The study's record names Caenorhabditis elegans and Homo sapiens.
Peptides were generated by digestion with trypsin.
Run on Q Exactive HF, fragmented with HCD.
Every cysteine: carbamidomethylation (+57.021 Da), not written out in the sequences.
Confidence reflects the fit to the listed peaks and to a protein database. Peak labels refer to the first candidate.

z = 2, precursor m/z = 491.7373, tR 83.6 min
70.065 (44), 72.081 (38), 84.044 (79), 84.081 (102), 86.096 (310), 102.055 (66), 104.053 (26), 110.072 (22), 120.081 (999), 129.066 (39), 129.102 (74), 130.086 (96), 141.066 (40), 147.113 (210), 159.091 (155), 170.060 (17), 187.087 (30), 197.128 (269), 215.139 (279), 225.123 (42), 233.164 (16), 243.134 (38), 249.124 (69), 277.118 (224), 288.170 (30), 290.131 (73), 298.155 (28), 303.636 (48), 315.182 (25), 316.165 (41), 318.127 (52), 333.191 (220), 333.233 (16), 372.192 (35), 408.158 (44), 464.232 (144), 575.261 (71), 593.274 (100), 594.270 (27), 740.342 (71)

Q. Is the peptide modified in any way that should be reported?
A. Nope.

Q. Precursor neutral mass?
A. The calculation (m/z − 1.00728) × 2 returns 981.460 Da.

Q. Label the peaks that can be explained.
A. 84.044 [imm E-H2O], 84.081 [imm K-NH3], 86.096 [imm L/I], 102.055 [a1], 104.053 [imm M], 120.081 [imm F], 129.102 [y1-H2O], 130.086 [y1-NH3], 147.113 [y1], 159.091 [imm W], 215.139 [a2], 225.123 [b2-H2O], 243.134 [b2], 249.124 [internal FE-CO], 277.118 [internal FE], 290.131 [internal MW-CO], 315.182 [y2-H2O], 316.165 [y2-NH3], 318.127 [internal MW], 333.191 [y2], 372.192 [b3-H2O], 408.158 [internal FEM], 464.232 [y3], 575.261 [y4-H2O], 593.274 [y4], 740.342 [y5]

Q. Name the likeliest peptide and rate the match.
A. ELFEMWK, 99%

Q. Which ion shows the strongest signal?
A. The peak at m/z 120.081 comes from imm F, that is, the immonium ion of phenylalanine.

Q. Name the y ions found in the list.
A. y1, y2, y3, y4 and y5.

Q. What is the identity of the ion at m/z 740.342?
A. m/z 740.342 = y5; the last 5 residues (FEMWK), charge 1+.